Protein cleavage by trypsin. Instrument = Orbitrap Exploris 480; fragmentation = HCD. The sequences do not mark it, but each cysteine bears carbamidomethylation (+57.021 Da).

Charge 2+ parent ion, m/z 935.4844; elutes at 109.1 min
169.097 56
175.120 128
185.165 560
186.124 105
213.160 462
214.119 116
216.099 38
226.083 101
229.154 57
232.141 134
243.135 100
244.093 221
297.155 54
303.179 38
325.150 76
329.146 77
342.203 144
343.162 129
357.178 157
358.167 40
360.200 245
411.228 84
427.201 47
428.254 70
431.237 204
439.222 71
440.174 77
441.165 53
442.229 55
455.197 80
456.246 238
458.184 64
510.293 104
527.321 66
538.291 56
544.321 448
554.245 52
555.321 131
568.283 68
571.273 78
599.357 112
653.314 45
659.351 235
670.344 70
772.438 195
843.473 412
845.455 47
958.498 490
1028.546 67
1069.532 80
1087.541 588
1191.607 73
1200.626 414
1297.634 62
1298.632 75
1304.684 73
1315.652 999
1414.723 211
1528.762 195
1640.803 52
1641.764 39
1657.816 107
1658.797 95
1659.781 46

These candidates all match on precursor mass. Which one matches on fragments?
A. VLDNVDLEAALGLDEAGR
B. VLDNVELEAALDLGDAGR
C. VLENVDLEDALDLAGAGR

Final answer: C, VLENVDLEDALDLAGAGR. Number of matched b and y ions: 6 for A, 10 for B and 21 for C.

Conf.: near certain
Matched peaks: 175.12: y1, 185.17: a2, 186.12: int(NV-28), 213.16: b2, 214.12: int(NV), 216.10: int(EN-28), 226.08: int(EN-18), 232.14: y2, 243.14: int(LE), 244.09: int(EN), 303.18: y3, 325.15: int(ENV-18), 329.15: int(NVD), 342.20: b3, 343.16: int(ENV), 357.18: int(LEN), 360.20: y4, 428.25: a4, 431.24: y5, 439.22: b4-17, 442.23: int(NVDL), 456.25: b4, 527.32: a5, 538.29: b5-17, 544.32: y6, 555.32: b5, 653.31: b6-17, 659.35: y7, 670.34: b6, 772.44: y8, 843.47: y9, 958.50: y10, 1069.53: y11-18, 1087.54: y11, 1200.63: y12, 1297.63: y13-18, 1298.63: y13-17, 1315.65: y13, 1414.72: y14, 1528.76: y15, 1657.82: y16